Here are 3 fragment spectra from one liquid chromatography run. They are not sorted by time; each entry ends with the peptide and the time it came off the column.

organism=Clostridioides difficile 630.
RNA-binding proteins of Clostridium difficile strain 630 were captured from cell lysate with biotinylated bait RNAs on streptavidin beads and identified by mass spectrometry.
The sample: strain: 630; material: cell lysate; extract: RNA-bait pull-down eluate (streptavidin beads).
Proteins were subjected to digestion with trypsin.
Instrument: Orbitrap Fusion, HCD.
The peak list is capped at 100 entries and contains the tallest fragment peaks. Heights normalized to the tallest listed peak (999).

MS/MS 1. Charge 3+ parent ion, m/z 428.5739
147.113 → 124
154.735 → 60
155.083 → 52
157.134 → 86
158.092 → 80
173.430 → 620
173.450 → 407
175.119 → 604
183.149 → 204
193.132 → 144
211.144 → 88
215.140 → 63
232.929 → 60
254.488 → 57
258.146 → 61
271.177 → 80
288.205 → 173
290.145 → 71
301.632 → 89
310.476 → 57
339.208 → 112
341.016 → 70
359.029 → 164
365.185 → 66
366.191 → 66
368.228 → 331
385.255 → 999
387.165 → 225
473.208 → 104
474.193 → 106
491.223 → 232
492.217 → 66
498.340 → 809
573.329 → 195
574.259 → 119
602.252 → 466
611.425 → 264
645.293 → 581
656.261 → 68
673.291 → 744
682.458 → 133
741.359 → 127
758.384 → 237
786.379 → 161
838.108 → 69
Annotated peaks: 175.119: y1; 288.205: y2; 385.255: y3; 193.132: y3++; 498.340: y4; 611.425: y5; 682.458: y6; 387.165: b3; 474.193: b4; 602.252: b5; 301.632: b5++; 673.291: b6; 786.379: b7; 158.092: y1-NH3; 271.177: y2-NH3; 368.228: y3-NH3; 656.261: b6-NH3; 574.259: a5; 645.293: a6; 758.384: a7; 183.149: LP-CO internal; 211.144: LP internal
Peptide: DRN[Deamidated]SQAILPLR
Confidence: high
Not ruled out: none close
Recorded at 26.9 min

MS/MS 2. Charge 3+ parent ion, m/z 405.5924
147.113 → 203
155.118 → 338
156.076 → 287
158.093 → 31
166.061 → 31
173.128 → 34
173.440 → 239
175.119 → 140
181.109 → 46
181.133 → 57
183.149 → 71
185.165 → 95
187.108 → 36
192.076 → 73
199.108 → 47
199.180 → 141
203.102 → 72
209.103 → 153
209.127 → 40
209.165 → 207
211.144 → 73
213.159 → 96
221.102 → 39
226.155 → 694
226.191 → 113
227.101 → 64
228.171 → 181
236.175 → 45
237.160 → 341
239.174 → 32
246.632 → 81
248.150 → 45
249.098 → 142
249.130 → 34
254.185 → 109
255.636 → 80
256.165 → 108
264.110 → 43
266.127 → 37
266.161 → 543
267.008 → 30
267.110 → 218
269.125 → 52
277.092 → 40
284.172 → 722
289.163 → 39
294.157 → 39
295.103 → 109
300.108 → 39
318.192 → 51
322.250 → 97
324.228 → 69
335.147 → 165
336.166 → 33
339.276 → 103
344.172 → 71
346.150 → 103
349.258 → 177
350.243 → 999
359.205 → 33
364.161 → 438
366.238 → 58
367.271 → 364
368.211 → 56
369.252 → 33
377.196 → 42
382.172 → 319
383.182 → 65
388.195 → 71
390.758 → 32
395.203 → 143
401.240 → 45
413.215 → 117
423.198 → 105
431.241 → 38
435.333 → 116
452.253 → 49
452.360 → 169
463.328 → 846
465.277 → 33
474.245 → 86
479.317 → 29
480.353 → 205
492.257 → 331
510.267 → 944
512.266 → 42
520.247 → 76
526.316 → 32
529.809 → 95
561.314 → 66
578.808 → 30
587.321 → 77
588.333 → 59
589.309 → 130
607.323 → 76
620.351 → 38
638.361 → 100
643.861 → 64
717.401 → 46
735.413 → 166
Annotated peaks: 147.113: y1; 284.172: y2; 413.215: y3; 510.267: y4; 255.636: y4++; 638.361: y5; 735.413: y6; 368.211: y6++; 155.118: b1; 254.185: b2; 367.271: b3; 480.353: b4; 266.161: y2-H2O; 395.203: y3-H2O; 492.257: y4-H2O; 246.632: y4-H2O++; 620.351: y5-H2O; 717.401: y6-H2O; 359.205: y6-H2O++; 236.175: b2-H2O; 237.160: b2-NH3; 349.258: b3-H2O; 350.243: b3-NH3; 463.328: b4-NH3; 526.316: b9-NH3++; 226.191: a2; 339.276: a3; 452.360: a4; 183.149: LP-CO internal; 185.165: VL-CO internal; 199.108: PE-CO internal; 211.144: LP internal; 213.159: VL internal; 226.155: PK internal; 227.101: PE internal; 249.098: EH-H2O internal; 267.110: EH internal; 324.228: LLP internal; 346.150: PEH-H2O internal; 364.161: PEH internal; 452.253: PKPE internal; 589.309: PKPEH internal
Peptide: [Delta:H(2)C(2)]-KVLLPKPEHK
Confidence: high
Not ruled out: none close
Recorded at 20.4 min

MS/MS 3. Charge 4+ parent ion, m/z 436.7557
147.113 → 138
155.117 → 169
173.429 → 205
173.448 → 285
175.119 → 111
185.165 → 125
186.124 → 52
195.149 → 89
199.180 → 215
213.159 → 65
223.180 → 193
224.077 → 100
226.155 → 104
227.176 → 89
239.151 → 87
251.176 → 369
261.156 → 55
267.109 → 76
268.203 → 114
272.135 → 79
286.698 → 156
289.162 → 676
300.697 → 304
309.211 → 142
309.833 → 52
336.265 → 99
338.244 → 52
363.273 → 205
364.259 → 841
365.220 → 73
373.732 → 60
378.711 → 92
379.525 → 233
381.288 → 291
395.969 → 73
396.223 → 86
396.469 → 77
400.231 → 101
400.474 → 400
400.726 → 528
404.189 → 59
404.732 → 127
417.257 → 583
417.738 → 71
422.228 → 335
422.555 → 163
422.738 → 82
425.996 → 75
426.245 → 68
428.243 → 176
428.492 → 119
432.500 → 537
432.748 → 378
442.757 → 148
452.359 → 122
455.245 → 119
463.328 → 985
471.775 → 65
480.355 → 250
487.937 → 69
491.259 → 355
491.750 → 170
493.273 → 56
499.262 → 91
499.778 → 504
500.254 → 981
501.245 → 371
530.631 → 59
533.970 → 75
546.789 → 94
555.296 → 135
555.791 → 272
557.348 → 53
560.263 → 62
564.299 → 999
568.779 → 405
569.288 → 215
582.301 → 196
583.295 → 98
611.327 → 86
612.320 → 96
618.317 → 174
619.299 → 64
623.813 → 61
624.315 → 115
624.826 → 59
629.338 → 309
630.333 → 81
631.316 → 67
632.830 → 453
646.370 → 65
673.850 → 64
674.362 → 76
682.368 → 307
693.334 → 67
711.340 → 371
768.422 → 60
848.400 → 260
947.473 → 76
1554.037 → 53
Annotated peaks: 147.113: y1; 417.257: y3; 629.338: y5; 442.757: y7++; 499.778: y8++; 564.299: y9++; 632.830: y10++; 422.228: y10+++; 682.368: y11++; 455.245: y11+++; 530.631: y13+++; 155.117: b1; 268.203: b2; 381.288: b3; 480.355: b4; 309.211: b5++; 373.732: b6++; 400.231: y3-NH3; 611.327: y5-H2O; 612.320: y5-NH3; 768.422: y6-NH3; 491.259: y8-NH3++; 555.296: y9-H2O++; 555.791: y9-NH3++; 624.315: y10-NH3++; 673.850: y11-NH3++; 251.176: b2-NH3; 363.273: b3-H2O; 364.259: b3-NH3; 463.328: b4-NH3; 300.697: b5-NH3++; 365.220: b6-NH3++; 471.775: b8-NH3++; 452.359: a4; 432.500: parent-NH3++++; 185.165: IV-CO internal; 199.180: LI-CO internal; 213.159: IV internal; 227.176: LI internal; 267.109: HE internal; 499.262: ENVR internal; 432.748: parent-NH3++++ 13C
Peptide: [Delta:H(2)C(2)]-KLIVHENVRPDNRK
Confidence: high
Not ruled out: none close
Recorded at 19.0 min